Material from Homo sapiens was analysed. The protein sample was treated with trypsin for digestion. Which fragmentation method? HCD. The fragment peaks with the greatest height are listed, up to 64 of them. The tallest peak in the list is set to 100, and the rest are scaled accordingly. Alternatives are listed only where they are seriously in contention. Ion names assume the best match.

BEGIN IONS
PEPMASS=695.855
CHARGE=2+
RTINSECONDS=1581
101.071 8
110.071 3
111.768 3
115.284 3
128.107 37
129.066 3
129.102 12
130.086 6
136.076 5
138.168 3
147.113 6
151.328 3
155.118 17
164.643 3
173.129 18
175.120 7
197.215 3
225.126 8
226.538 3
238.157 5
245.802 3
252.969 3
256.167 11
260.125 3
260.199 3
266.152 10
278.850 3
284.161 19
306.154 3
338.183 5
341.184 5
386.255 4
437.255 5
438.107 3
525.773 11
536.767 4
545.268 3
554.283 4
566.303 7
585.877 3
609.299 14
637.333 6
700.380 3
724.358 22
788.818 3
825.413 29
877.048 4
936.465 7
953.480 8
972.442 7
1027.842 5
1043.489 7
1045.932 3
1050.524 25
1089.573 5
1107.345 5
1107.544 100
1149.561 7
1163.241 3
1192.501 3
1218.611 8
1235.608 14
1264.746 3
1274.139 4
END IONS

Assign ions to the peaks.
101.071 immonium Q | 128.107 a1 | 136.076 immonium Y | 175.120 y1 | 256.167 a2 | 260.125 internal TSA | 266.152 b2-H2O | 284.161 b2 | 338.183 y2 | 341.184 b3 | 437.255 y3 | 525.773 y9++ | 545.268 y10-H2O++ | 554.283 y10++ | 566.303 b5 | 609.299 y11-H2O++ | 637.333 y5 | 724.358 y6 | 825.413 b8 | 953.480 y8 | 1050.524 y9 | 1107.544 y10 | 1235.608 y11

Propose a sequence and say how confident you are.
[+42.0106]-LQGPQTSAEVYR
Estimated confidence: high

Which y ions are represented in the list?
y1, y2, y3, y5, y6, y8, y9, y10 and y11.

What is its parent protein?
Glycerol-3-phosphate dehydrogenase 1-like protein (GPD1L, Q8N335), residues 299 to 310.